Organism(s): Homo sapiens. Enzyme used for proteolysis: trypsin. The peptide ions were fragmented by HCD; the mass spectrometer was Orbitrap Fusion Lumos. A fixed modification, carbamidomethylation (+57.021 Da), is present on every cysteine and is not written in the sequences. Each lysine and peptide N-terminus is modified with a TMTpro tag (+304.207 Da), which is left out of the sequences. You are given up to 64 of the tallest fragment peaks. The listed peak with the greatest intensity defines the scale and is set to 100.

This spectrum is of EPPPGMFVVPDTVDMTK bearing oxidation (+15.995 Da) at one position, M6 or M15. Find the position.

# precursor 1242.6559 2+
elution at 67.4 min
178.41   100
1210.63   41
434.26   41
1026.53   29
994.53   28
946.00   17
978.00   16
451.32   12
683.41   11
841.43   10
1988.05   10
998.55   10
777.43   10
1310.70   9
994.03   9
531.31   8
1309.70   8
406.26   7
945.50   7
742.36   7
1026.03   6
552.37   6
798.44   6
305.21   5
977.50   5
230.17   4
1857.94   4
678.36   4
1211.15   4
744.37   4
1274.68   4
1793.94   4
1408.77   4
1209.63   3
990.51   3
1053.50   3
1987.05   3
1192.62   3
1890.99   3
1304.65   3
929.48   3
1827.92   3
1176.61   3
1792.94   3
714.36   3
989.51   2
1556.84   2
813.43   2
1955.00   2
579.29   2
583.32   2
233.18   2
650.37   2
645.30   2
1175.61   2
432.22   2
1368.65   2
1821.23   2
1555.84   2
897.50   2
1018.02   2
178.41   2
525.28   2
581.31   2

M6 accounts for y3 at 683.41, y6 at 998.55 and y8 at 1210.63, which M15 cannot do. The site is M6, and the peptide is written EPPPGM[Oxidation]FVVPDTVDMTK.

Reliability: 99%
Labelled peaks:
305.21,tag ion
406.26,a1
434.26,b1
451.32,y1
531.31,b2
552.37,y2
645.30,internal PPGM[Oxidation]FV
683.41,y3
798.44,y4
897.50,y5
929.48,b6
945.50,y15-CH4SO^2
977.50,y15^2
994.03,y16-CH4SO^2
998.55,y6
1026.03,y16^2
1175.61,b8
1176.61,b8 13C
1192.62,y8-H2O
1210.63,y8
1274.68,b9
1309.70,y9
1310.70,y9 13C
1408.77,y10
1555.84,y11
1556.84,y11 13C
1792.94,y14-CH4SO
1793.94,y14-CH4SO 13C
1987.05,y16-CH4SO